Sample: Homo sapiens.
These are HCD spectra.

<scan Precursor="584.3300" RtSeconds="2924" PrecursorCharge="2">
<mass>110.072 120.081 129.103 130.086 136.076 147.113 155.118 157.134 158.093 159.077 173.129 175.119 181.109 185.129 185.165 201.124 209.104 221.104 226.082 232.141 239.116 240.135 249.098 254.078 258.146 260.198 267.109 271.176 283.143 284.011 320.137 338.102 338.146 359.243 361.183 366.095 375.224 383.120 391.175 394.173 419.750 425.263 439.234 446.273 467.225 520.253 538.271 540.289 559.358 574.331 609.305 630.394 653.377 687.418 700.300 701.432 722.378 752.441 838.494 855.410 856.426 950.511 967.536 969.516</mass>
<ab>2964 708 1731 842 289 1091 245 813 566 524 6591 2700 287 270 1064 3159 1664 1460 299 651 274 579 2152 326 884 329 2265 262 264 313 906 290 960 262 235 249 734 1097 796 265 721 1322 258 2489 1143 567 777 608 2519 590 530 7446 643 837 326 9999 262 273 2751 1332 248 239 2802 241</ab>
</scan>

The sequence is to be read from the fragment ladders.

The precursor sits at m/z 584.3300 with charge 2+, so the neutral mass is 1166.645 Da.

From a start of water plus a proton (19.018), the y ions read from the C-terminal end:
y1 175.119: +156.101 = R
y3 359.243: +184.124 = tentatively A + L/I, order unknown
y4 446.273: +87.030 = S
y5 559.358: +113.085 = L/I
y6 630.394: +71.036 = A
y7 701.432: +71.038 = A
y8 838.494: +137.062 = H
y9 967.536: +129.042 = tentatively E
The gap from the last y ion to the whole peptide (MH+) is 200.12, which corresponds to tentatively L/I + S, or T + V, order unknown

b series, N-terminal end first, starting from the mass of a proton (1.007):
b2 201.124: +200.117 = tentatively L/I + S, or T + V, order unknown
b4 467.225: +266.101 = tentatively E + H, order unknown
b5 538.271: +71.046 = A
b6 609.305: +71.034 = A
b7 722.378: +113.073 = L/I

So far the sequence reads (200.117 Da)(129.042 Da)HAALS(184.124 Da)R, with masses in place of the unread parts. Any L could be I.

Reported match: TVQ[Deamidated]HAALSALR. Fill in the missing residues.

200.117 Da is TV, whose residues add up to 200.116.
129.042 Da is Q[Deamidated], whose residues add up to 129.043.
184.124 Da is AL, whose residues add up to 184.121.
Peptide mass: 1166.641 Da (calculated).

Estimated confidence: high, 99%
Ion assignments:
m/z 110.072: Imm-H
m/z 157.134: int. AL-CO
m/z 158.093: y1-NH3
m/z 159.077: int. SA
m/z 173.129: a2
m/z 175.119: y1
m/z 181.109: int. HA-CO
m/z 185.129: int. AL
m/z 201.124: b2
m/z 209.104: int. HA
m/z 239.116: int. Q[Deamidated]H-CO
m/z 267.109: int. Q[Deamidated]H
m/z 271.176: y2-NH3
m/z 338.146: int. Q[Deamidated]HA
m/z 359.243: y3
m/z 419.750: y8++
m/z 439.234: a4
m/z 446.273: y4
m/z 467.225: b4
m/z 520.253: b5-H2O
m/z 538.271: b5
m/z 559.358: y5
m/z 609.305: b6
m/z 630.394: y6
m/z 701.432: y7
m/z 722.378: b7
m/z 838.494: y8
m/z 950.511: y9-NH3
m/z 967.536: y9